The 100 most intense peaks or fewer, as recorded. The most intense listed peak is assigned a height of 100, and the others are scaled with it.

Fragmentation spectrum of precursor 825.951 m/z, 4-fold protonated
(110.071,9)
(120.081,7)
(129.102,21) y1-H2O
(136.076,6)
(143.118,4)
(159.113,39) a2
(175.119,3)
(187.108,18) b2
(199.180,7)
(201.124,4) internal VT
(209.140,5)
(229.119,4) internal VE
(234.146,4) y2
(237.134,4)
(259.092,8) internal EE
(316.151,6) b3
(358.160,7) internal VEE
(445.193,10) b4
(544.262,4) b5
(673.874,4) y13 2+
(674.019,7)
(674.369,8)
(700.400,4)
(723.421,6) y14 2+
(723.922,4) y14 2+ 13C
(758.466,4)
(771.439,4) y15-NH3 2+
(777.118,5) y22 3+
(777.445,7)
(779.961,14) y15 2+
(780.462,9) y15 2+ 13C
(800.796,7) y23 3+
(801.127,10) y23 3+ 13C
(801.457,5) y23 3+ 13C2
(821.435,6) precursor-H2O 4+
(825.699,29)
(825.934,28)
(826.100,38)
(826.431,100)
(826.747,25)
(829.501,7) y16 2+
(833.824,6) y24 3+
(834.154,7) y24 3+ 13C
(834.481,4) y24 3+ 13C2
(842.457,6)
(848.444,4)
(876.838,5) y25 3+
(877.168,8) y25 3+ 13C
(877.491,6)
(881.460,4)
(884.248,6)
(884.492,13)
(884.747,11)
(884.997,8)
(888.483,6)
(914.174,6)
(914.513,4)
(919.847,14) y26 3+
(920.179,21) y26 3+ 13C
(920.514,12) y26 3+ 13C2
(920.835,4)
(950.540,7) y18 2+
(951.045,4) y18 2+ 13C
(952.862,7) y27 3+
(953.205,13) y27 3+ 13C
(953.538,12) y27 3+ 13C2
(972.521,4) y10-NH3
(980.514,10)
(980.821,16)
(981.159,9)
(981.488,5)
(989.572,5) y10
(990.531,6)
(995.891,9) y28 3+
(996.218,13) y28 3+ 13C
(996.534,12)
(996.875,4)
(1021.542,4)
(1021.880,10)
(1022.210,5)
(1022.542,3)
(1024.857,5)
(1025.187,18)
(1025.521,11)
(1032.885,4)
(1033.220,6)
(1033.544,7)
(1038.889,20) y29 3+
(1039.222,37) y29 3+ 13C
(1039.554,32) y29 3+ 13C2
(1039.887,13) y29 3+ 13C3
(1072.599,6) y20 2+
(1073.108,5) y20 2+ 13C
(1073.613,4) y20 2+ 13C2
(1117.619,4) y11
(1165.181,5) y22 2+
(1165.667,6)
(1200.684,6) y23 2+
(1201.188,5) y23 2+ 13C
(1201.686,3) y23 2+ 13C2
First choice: SVEEVEEVAGKMLNQVLVTKQTGEAGKLVSK (firm)
Theoretical neutral mass: 3299.7647 Da
Bonds covered: 17 of 30
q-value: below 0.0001
Protein match: Succinate--CoA ligase [ADP-forming] subunit beta (sucC, B2UMH5)
Organism: Akkermansia muciniphila
Observed mass: 3299.775 Da
Order not shown by the fragments: S1-V2, G10-K11, M12-L13, N14-Q15, T19-K20, T22-V29, S30-K31

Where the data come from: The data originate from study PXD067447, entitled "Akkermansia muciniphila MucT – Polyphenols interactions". The sample derives from Akkermansia muciniphila ATCC BAA-835. The sample: strain: MucT (ATCC BAA-835); material: cells; medium: basal medium; treatment: vehicle control; time: 21 h. The protease here was trypsin. Spectra from Orbitrap Exploris 480, fragmentation method HCD.